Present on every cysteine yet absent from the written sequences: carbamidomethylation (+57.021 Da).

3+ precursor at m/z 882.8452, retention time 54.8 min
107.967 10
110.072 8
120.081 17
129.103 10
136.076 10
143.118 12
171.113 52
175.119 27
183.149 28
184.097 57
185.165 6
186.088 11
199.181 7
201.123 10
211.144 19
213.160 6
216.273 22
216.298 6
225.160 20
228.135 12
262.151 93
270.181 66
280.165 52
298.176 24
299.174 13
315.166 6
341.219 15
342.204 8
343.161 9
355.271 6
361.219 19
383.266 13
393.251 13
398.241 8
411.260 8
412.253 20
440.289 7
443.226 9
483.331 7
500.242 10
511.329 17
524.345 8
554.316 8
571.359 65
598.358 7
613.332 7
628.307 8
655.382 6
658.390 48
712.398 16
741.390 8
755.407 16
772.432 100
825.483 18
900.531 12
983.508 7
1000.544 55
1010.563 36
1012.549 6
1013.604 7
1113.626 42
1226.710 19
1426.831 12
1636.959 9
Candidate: VAVLGASGGIGQPLSLLLK(succ)NSPLVSR (prob. 99%)
Mass error: +0.8 ppm
Intensity explained: 78%
Bonds covered: 20 of 25
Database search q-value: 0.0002
Protein: Malate dehydrogenase, mitochondrial (Mdh2, P08249)
Organism: Mus musculus
Neutral mass: 2645.514 Da
Residues whose order the peaks leave open: V1-A2, G11-Q12, P13-L14, S15-L16, P22-L23
Matched peaks: 143.118 -> a2; 171.113 -> b2; 175.119 -> y1; 183.149 -> internal-PL-CO; 185.165 -> internal-VL-CO; 186.088 -> internal-GQ; 201.123 -> internal-LS; 211.144 -> internal-PL; 213.160 -> internal-VL; 228.135 -> internal-GGI; 262.151 -> y2; 270.181 -> b3; 280.165 -> internal-PLS-H2O; 298.176 -> internal-PLS; 299.174 -> internal-IGQ; 315.166 -> internal-SGGI; 341.219 -> internal-AVLG; 342.204 -> internal-LK(succ); 343.161 -> internal-K(succ)N; 355.271 -> a4; 361.219 -> y3; 383.266 -> b4; 411.260 -> internal-PLSL; 440.289 -> b5; 483.331 -> a6; 511.329 -> b6; 524.345 -> internal-PLSLL; 571.359 -> y5; 598.358 -> b7; 655.382 -> b8; 658.390 -> y6; 712.398 -> b9; 755.407 -> y7-NH3; 772.432 -> y7; 825.483 -> b10; 983.508 -> y8-NH3; 1000.544 -> y8; 1010.563 -> b12; 1113.626 -> y9; 1226.710 -> y10; 1426.831 -> y12; 1636.959 -> y14

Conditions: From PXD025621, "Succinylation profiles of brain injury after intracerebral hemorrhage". The sample under study is from Mus musculus. Experimental condition: strain: C57BL/6; material: brain tissue; treatment: sham (saline injection); time: 3 days after surgery; extract: succinyllysine-enriched peptides. Digest: trypsin. Fragmentation: HCD; instrument: Q Exactive HF.